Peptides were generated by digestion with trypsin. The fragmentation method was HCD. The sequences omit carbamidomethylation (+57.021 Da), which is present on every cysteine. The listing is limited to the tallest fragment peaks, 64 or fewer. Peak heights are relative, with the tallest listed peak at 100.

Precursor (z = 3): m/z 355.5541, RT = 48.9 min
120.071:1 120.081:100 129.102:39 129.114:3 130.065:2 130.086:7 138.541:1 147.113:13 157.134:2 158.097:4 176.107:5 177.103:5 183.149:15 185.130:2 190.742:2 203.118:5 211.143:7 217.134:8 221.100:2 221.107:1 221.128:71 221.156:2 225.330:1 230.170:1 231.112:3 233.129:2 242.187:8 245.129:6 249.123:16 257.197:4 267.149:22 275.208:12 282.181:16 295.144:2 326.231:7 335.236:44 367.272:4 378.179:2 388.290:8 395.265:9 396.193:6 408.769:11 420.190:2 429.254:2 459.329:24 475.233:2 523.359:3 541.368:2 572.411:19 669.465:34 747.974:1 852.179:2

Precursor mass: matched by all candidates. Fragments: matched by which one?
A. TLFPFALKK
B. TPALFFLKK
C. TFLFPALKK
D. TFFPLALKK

It's D: TFFPLALKK. Count the b and y ions that match: 5 for A, 3 for B, 7 for C and 11 for D.

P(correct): 0.99
Peak identities: 120.081 imm(F), 129.102 y1-H2O, 130.086 y1-NH3, 147.113 y1, 157.134 internal LA-CO, 183.149 internal PL-CO, 185.130 internal LA, 211.143 internal PL, 217.134 internal FP-CO, 221.128 a2, 230.170 y4^2, 231.112 b2-H2O, 242.187 internal LK, 245.129 internal FP, 249.123 b2, 257.197 y2-H2O, 267.149 internal FF-CO, 275.208 y2, 282.181 internal PLA, 295.144 internal FF, 335.236 y6^2, 378.179 b3-H2O, 388.290 y3, 395.265 internal PLAL, 396.193 b3, 408.769 y7^2, 459.329 y4, 475.233 b4-H2O, 523.359 internal PLALK, 572.411 y5, 669.465 y6